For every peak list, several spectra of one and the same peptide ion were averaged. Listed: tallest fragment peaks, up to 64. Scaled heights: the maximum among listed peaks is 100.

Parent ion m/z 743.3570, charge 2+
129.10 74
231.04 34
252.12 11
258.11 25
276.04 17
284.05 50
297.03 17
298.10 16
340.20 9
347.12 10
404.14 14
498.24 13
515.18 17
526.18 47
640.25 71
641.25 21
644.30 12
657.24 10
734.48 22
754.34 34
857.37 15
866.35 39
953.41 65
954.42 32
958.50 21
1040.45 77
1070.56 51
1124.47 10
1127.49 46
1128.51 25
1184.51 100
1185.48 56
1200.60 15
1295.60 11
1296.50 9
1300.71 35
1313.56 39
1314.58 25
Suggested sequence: ATEGSSSILNSYEK
Chance of being right: 0.99
Calculated mass: 1484.6995 Da
Marked peaks:
129.10,y1-H2O
258.11,y2-H2O
276.04,y2
284.05,b3-H2O
515.18,b6-H2O
526.18,y4
640.25,y5
641.25,y5 iso1
657.24,y12++
734.48,prec-H2O++
866.35,y7
953.41,y8
954.42,y8 iso1
1040.45,y9
1127.49,y10
1128.51,y10 iso1
1184.51,y11
1185.48,y11 iso1
1295.60,y12-H2O
1313.56,y12
1314.58,y12 iso1

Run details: Organism(s): Zea mays. The technique used to fragment the peptides was HCD. Low-resolution MS/MS; allow 0.5 m/z on fragment masses.